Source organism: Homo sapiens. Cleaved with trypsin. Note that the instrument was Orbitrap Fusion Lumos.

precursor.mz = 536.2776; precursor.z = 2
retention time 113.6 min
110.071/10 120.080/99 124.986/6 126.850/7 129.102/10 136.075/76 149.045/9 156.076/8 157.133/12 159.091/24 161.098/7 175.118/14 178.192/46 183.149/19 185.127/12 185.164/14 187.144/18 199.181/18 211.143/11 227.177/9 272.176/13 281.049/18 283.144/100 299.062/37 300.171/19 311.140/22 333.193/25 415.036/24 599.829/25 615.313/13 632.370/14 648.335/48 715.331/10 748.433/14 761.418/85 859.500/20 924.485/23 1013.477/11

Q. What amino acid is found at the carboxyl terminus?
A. Lysine (K)

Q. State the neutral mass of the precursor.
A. Evaluating 2 × (m/z − 1.00728) gives 1070.541 Da.

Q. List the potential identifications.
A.
1) FYISDLWK (confidence 98%)

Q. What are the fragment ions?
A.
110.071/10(unknown) 120.080/99(F immonium) 124.986/6(unknown) 126.850/7(unknown) 129.102/10(y(1)-H2O) 136.075/76(Y immonium) 149.045/9(unknown) 156.076/8(unknown) 157.133/12(unknown) 159.091/24(W immonium) 161.098/7(unknown) 175.118/14(unknown) 178.192/46(unknown) 183.149/19(unknown) 185.127/12(unknown) 185.164/14(unknown) 187.144/18(unknown) 199.181/18(unknown) 211.143/11(unknown) 227.177/9(unknown) 272.176/13(int. LW-CO) 281.049/18(unknown) 283.144/100(a(2)) 299.062/37(unknown) 300.171/19(int. LW) 311.140/22(b(2)) 333.193/25(y(2)) 415.036/24(unknown) 599.829/25(unknown) 615.313/13(unknown) 632.370/14(unknown) 648.335/48(y(5)) 715.331/10(unknown) 748.433/14(unknown) 761.418/85(y(6)) 859.500/20(unknown) 924.485/23(y(7)) 1013.477/11(unknown)

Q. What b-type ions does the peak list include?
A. b2.